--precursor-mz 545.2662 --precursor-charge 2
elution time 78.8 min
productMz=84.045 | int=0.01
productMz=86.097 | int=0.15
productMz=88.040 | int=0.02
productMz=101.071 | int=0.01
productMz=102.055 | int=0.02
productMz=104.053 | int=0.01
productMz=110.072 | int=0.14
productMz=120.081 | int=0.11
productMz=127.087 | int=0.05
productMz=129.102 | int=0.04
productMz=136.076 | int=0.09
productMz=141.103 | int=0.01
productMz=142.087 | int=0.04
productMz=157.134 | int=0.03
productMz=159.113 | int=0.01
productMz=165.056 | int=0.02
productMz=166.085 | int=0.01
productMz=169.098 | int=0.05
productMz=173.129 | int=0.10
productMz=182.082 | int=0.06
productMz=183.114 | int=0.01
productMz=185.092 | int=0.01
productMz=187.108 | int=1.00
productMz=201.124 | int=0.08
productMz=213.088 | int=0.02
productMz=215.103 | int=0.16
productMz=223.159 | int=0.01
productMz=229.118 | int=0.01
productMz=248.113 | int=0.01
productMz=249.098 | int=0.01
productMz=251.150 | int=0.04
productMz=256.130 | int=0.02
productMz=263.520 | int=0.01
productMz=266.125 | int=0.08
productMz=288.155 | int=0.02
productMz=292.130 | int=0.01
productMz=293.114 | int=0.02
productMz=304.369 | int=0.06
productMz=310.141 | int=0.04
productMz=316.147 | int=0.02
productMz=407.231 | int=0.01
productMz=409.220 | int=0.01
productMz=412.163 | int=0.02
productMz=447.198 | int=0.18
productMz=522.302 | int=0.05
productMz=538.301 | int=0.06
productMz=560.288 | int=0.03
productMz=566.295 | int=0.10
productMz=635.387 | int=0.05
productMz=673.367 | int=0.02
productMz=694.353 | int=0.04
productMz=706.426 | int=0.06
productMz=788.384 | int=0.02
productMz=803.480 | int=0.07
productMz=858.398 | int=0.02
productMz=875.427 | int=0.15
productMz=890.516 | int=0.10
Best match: DVSDLLHQY
Reliability: confident
Modified residues: none
Chemical formula: C48H72N12O17
Monoisotopic mass: 1088.5138 Da
Share of listed intensity explained: 65%
Backbone bonds with an ion: 7 of 8
Order not shown by the fragments: D1-V2
Fragment annotation:
m/z 187.108: a2
m/z 447.198: y3
m/z 215.103: b2
m/z 86.097: Imm-L/I
m/z 875.427: y7
m/z 110.072: Imm-H
m/z 136.076: Imm-Y
m/z 201.124: internal-DL-CO
m/z 266.125: internal-HQ
m/z 182.082: y1
m/z 310.141: y2
m/z 251.150: internal-LH
m/z 560.288: y4
m/z 293.114: y2-NH3
m/z 673.367: y5
m/z 858.398: y7-NH3
m/z 88.040: a1
m/z 788.384: y6
m/z 229.118: internal-DL
m/z 84.045: Imm-Q-NH3
m/z 292.130: y2-H2O
m/z 101.071: Imm-Q

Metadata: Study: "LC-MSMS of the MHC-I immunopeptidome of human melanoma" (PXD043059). The biological material was derived from Homo sapiens. Was there a digestion step? No, the peptides were measured without protease treatment. Source instrument: orbitrap.